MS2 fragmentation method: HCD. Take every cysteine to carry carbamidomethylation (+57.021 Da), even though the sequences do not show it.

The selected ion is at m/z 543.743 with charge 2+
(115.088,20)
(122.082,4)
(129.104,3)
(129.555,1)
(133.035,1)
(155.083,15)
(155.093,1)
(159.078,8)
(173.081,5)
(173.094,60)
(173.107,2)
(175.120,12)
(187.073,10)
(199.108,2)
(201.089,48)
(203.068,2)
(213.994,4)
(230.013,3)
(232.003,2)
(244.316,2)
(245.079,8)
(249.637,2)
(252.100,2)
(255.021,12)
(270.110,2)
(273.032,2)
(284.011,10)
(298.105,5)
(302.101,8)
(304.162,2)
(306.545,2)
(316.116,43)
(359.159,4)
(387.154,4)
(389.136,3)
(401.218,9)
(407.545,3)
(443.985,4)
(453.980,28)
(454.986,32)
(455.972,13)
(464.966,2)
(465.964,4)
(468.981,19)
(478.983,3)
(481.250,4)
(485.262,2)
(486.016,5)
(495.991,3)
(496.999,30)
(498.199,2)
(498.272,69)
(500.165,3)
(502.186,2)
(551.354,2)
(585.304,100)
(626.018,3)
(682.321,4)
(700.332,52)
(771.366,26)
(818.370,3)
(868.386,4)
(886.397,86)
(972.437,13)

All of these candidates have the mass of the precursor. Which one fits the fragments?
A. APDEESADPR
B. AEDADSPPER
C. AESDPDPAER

B. How many b and y ions does each candidate match? 1 for A, 12 for B and 4 for C.

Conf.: 99%
Assigned peaks:
y1+ 175.120
y2+ 304.162
y3+ 401.218
y4+ 498.272
y5+ 585.304
y6+ 700.332
y7+ 771.366
y8+ 886.397
b2+ 201.089
b3+ 316.116
b4+ 387.154
b5+ 502.186
y6-H2O+ 682.321
y8-H2O+ 868.386
b3-H2O+ 298.105
a2+ 173.094
a4+ 359.159
internal-DA-CO 159.078
internal-DA 187.073
internal-DS 203.068
internal-ED 245.079
internal-DAD 302.101
internal-DADS 389.136